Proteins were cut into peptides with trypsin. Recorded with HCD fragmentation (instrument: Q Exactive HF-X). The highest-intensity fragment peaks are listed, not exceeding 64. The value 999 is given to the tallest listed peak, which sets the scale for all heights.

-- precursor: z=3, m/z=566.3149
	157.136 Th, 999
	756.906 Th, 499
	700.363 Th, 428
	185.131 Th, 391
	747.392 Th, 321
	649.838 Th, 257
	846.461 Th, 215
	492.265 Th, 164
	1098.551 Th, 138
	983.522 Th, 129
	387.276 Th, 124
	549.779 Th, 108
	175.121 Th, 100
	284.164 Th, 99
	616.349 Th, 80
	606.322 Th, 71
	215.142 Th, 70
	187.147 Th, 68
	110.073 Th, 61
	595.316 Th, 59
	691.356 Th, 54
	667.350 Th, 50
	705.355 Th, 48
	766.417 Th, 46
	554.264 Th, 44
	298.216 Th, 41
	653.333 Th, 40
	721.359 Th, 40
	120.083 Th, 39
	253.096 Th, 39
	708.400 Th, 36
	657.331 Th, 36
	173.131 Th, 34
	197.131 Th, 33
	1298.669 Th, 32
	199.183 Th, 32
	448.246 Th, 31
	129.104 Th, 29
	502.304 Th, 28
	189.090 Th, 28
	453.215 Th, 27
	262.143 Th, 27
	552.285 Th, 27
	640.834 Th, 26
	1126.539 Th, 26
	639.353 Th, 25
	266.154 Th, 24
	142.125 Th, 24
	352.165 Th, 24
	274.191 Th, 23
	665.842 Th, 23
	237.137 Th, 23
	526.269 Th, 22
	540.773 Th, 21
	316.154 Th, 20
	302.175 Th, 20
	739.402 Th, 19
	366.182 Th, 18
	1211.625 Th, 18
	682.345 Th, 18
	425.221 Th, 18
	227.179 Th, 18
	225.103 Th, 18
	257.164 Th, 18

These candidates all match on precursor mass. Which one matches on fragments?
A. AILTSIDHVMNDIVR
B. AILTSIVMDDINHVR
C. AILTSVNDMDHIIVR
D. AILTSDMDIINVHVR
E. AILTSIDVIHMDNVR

Best fit: A
The counts of b and y ions that match are 18 for A, 12 for B, 11 for C, 10 for D and 14 for E.

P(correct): 0.99
Explained peaks:
157.136 → a2
756.906 → y13²⁺
700.363 → y12²⁺
185.131 → b2
747.392 → y6
649.838 → y11²⁺
846.461 → y7
492.265 → y8²⁺
1098.551 → y9
983.522 → y8
387.276 → y3
549.779 → y9²⁺
175.121 → y1
284.164 → internal LTS-H2O
616.349 → y5
606.322 → y10²⁺
215.142 → internal LT
187.147 → internal LT-CO
110.073 → H immonium
691.356 → y12-H2O²⁺
298.216 → b3
253.096 → internal DH
197.131 → internal LT-H2O
1298.669 → y11
199.183 → internal IL-CO
502.304 → y4
189.090 → internal TS
453.215 → internal SIDH
640.834 → y11-H2O²⁺
352.165 → internal DHV
274.191 → y2
237.137 → internal HV
540.773 → y9-H2O²⁺
316.154 → internal SID
302.175 → internal LTS
366.182 → internal IDH
227.179 → internal IL
225.103 → internal DH-CO
257.164 → y2-NH3